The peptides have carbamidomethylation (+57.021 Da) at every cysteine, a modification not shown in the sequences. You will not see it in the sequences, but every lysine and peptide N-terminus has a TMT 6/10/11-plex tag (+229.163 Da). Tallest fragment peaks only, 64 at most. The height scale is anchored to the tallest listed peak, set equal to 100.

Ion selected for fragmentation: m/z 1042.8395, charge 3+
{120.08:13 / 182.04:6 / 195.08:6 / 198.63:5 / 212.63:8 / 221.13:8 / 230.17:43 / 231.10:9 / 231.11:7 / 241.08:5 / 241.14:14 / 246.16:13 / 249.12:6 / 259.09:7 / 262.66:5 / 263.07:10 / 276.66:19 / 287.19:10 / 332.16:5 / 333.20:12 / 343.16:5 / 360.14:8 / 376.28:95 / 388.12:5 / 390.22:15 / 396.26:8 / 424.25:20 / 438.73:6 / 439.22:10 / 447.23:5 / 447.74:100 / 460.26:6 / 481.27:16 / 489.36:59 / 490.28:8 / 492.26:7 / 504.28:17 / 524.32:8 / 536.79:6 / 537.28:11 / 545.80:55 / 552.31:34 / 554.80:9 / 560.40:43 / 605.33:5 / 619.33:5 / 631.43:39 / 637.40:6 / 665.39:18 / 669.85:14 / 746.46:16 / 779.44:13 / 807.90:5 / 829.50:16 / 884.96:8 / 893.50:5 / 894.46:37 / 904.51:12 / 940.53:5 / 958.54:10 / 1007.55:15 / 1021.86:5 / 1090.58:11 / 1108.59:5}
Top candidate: GHGALNDLTFTEEVDM[+15.9949]EEM[+15.9949]DAALK (prob. 0.99)
Theoretical neutral mass: 3125.4939 Da
Share of listed intensity explained: 88%
Bond coverage: 16 of 23
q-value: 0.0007
Protein's organism: Mus musculus
Order not shown by the fragments: F10-E13, V14-E18
Fragment ions: 120.08 [immonium F], 212.63 [b2(2+)], 221.13 [int(TF-CO)], 230.17 [intact tag], 231.10 [int(TE)], 231.11 [int(TF-H2O)], 241.08 [int(EE-H2O)], 241.14 [b3(2+)], 249.12 [int(TF)], 259.09 [int(EE)], 263.07 [int(DM[+15.9949])], 276.66 [b4(2+)], 287.19 [b1], 333.20 [b5(2+)], 343.16 [int(LND)], 360.14 [int(TEE)], 376.28 [y1], 390.22 [b6(2+)], 396.26 [a2], 424.25 [b2], 438.73 [b7-H2O(2+)], 439.22 [b7-NH3(2+)], 447.74 [b7(2+)], 481.27 [b3], 489.36 [y2], 504.28 [b8(2+)], 524.32 [a4], 545.80 [b9-H2O(2+)], 552.31 [b4], 554.80 [b9(2+)], 560.40 [y3], 619.33 [b10-H2O(2+)], 631.43 [y4], 637.40 [a5], 665.39 [b5], 669.85 [b11-H2O(2+)], 746.46 [y5], 779.44 [b6], 807.90 [b13(2+)], 829.50 [y6-CH4SO], 893.50 [y6], 894.46 [b7], 958.54 [y7-CH4SO], 1007.55 [b8], 1090.58 [b9-H2O], 1108.59 [b9]

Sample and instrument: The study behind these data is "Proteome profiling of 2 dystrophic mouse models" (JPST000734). Sample species: Mus musculus. Sample details: strain: C57BL/6 background; material: tibialis anterior muscle; health: mixed: healthy and Duchenne muscular dystrophy models; time: 16 weeks of age; multiplexed genotypes: wild type, mdx, mdx52 (3 mice each); fraction: IEF fraction 19. Peptides were produced with trypsin as the protease. Instrument = Q Exactive; fragmentation = HCD.